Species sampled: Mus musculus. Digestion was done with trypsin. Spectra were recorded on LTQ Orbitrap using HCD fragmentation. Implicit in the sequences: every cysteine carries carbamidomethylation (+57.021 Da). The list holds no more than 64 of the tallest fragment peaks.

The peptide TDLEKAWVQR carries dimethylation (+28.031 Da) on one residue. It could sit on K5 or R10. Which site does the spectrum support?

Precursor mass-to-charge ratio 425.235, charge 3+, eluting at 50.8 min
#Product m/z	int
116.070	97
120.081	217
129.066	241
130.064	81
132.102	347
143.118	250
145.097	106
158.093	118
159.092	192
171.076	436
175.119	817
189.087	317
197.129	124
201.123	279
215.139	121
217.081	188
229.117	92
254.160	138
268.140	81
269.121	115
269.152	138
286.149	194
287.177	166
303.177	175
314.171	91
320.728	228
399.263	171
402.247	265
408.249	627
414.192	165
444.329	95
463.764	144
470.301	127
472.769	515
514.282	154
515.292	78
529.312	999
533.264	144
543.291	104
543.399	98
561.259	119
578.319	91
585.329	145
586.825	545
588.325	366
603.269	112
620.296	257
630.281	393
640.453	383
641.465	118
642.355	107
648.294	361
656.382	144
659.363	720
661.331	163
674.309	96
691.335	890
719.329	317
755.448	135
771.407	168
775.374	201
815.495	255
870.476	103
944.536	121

TDLEK[Dimethyl]AWVQR, with K5 as the site. Modification at K5 explains y1+ at 175.119, y4+ at 588.325 and y5+ at 659.363; modification at R10 does not.

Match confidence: 90%
Ion assignments: 158.093 y1-NH3+, 159.092 immonium W, 175.119 y1+, 189.087 a2+, 201.123 int DL-CO, 217.081 b2+, 229.117 int DL, 286.149 y2-NH3+, 303.177 y2+, 399.263 int LEK[Dimethyl], 402.247 y3+, 408.249 y6++, 463.764 y7-H2O++, 470.301 int LEK[Dimethyl]A, 472.769 y7++, 529.312 y8++, 543.291 int EK[Dimethyl]AW, 586.825 y9++, 588.325 y4+, 659.363 y5+, 815.495 y6+, 944.536 y7+